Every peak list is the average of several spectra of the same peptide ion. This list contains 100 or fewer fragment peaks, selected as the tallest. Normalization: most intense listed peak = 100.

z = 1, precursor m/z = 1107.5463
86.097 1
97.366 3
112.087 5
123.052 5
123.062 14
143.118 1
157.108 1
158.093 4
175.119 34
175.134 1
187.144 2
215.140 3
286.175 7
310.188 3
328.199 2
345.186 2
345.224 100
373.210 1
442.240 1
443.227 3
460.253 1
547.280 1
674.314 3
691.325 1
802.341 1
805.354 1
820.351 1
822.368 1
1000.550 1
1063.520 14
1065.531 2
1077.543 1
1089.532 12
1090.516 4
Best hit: TIAMGSSDGLR (0.99)
Elemental formula: C44H78N14O17S
Theoretical neutral mass: 1106.5390 Da
Bond coverage: 8 of 10
Protein: ATP synthase subunit beta (atpD, P0ABB4)
Residues: 54-64
Order taken from the database: T1-I2, G5-S6
Interpreted peaks:
m/z 345.224: y3
m/z 175.119: y1
m/z 1089.532: precursor-H2O
m/z 286.175: b3
m/z 112.087: immonium R-NH3
m/z 1090.516: precursor-NH3
m/z 674.314: y7-NH3
m/z 215.140: b2
m/z 187.144: a2
m/z 460.253: y4
m/z 547.280: y5
m/z 691.325: y7
m/z 442.240: y4-H2O
m/z 822.368: y8
m/z 820.351: b9
m/z 157.108: y1-H2O
m/z 805.354: y8-NH3
m/z 86.097: immonium L/I
m/z 802.341: b9-H2O

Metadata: In terms of species, the sample is from Escherichia coli. MS/MS fragmentation: HCD.